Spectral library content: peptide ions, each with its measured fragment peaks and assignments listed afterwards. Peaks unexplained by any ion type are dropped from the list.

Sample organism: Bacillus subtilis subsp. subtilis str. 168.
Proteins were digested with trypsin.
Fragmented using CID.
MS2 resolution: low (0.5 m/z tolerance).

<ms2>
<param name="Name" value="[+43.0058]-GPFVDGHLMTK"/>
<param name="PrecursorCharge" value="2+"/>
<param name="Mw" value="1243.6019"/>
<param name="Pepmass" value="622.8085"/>
<mz_values>317.2 345.1 379.2 492.3 572.9 613.7 686.4 687.5 801.4 802.5 866.5 900.5 997.4</mz_values>
<intensity_values>16 24 16 11 87 40 35 9 100 9 12 43 15</intensity_values>
<label>"a3" "b3" "y3" "y4" "y10 2+" "p-H2O 2+" "y6" "y6 13C" "y7" "y7 13C" "b8" "y8" "b9"</label>
</ms2>
Match confidence: 0.85